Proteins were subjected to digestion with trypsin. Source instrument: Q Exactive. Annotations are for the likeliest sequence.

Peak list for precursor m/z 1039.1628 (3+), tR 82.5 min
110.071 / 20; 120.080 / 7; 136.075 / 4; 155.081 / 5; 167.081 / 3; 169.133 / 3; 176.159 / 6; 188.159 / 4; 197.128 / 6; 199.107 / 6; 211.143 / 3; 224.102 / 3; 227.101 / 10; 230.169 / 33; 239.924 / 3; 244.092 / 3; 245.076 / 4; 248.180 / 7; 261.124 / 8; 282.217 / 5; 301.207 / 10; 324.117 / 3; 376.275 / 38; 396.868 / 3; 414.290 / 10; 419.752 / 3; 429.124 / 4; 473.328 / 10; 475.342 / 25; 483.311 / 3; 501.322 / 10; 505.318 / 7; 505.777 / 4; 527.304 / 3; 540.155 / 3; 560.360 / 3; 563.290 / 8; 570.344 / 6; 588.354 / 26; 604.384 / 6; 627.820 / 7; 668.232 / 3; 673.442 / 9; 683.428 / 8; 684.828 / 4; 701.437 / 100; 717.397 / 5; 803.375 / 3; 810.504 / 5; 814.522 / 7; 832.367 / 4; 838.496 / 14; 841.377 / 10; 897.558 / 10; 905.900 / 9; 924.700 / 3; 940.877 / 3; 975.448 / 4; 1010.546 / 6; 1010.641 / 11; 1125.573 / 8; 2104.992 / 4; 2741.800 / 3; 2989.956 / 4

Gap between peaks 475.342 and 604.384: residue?
With a residue mass of 129.043, glutamate (E) matches the gap of 129.042.

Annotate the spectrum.
376.275 y1 +K[TMT6plex]; 475.342 y2 +V; 604.384 y3 +E; 814.522 y5 +IP; 301.207 b1 +[TMT6plex]-A; 414.290 b2 +L; 501.322 b3 +S; 588.354 b4 +S; 701.437 b5 +L; 838.496 b6 +H; 419.752 b6^2; 1010.546 b8 +GD; 505.777 b8^2; 1125.573 b9 +D; 563.290 b9^2; 684.828 b11^2 +QD; 897.558 y6-98; 1010.641 y7-98; 483.311 b3-18; 570.344 b4-18; 683.428 b5-18; 841.377 b14-98^2; 905.900 b15-98^2; 473.328 a3; 560.360 a4; 673.442 a5; 810.504 a6; 199.107 PE-28 internal; 211.143 IP internal; 227.101 PE internal; 244.092 DQ internal; 245.076 ED internal; 110.071 immonium H; 230.169 cleaved tag

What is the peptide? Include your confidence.
1. [TMT6plex]-ALSSLHGDDQDS[Phospho]EDEVLT[Phospho]IPEVK[TMT6plex] 90%

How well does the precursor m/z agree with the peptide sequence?
The theoretical m/z is 1039.1557, which gives an error of +6.8 ppm.

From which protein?
Cation-independent mannose-6-phosphate receptor (IGF2R, P11717), residues 2398 to 2420.

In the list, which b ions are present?
b1, b2, b3, b4, b5, b6, b8, b9 and b11.